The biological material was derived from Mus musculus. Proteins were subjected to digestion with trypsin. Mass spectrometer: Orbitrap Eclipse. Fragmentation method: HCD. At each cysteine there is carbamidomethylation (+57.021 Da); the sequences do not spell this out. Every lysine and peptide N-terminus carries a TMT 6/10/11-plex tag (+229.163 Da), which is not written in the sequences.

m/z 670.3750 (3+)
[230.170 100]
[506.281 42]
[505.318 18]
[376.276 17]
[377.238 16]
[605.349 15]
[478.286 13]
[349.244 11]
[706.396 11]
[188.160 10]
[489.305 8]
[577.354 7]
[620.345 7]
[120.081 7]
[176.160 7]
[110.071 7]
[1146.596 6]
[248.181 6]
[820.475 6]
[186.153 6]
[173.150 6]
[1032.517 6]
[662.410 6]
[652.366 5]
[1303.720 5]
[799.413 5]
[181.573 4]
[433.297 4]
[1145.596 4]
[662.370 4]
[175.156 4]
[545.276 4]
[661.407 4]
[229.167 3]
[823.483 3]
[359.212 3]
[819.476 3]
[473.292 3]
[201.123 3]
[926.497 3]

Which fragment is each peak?
* 230.170 = whole tag
* 506.281 = b_2
* 505.318 = y_2
* 376.276 = y_1
* 377.238 = b_1
* 605.349 = b_3
* 478.286 = a_2
* 349.244 = a_1
* 706.396 = b_4
* 489.305 = y_4^2
* 577.354 = a_3
* 620.345 = y_3
* 120.081 = immonium F
* 1032.517 = b_7
* 652.366 = y_7^2
* 1303.720 = y_7
* 799.413 = int(PNDKD)
* 473.292 = int(DK)
* 201.123 = int(VT)

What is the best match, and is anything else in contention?
FEVTPNDKDEK, 99%